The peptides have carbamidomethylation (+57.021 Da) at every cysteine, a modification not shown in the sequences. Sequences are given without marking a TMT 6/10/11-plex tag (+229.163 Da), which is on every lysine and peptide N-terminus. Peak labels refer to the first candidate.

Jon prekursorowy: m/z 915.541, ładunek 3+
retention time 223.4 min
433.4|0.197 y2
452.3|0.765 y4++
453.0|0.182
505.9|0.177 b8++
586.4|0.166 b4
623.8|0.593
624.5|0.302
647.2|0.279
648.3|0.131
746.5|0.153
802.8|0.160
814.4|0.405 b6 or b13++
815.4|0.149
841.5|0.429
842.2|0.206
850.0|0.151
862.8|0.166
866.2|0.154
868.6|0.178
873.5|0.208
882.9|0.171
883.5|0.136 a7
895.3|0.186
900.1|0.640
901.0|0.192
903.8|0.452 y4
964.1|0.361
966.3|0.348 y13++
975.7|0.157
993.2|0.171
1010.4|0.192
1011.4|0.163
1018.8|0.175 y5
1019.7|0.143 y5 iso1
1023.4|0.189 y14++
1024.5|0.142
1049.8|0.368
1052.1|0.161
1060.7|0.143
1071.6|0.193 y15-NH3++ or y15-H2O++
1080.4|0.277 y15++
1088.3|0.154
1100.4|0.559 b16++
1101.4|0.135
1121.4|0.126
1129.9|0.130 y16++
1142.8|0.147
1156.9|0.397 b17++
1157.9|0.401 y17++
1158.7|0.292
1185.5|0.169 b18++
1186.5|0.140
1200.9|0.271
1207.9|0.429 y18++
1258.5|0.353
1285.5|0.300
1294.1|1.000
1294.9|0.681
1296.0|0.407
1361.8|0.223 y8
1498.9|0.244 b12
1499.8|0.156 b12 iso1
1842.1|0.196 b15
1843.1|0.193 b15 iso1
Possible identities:
- TVGVNNPVFLLDEVDKLGK | 99%
Mods: only the fixed ones; Theoretical neutral mass: 2743.6093 Da; Explained intensity: 39%; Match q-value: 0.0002; Observed mass: 2743.601 Da

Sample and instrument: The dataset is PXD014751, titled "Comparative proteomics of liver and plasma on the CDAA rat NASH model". Taxonomy: Rattus norvegicus. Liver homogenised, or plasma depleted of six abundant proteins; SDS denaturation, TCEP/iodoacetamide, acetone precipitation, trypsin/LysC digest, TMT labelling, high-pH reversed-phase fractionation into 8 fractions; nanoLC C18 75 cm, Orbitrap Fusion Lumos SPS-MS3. Experimental condition: strain: Han Wistar (RjHan:WI); time: 12 weeks on diet; diet: CDAA and CSAA animals mixed in one TMT plex. Protease used: trypsin. Data were collected with CID fragmentation on Orbitrap Fusion Lumos. Expect fragment mass errors of up to 0.5 m/z.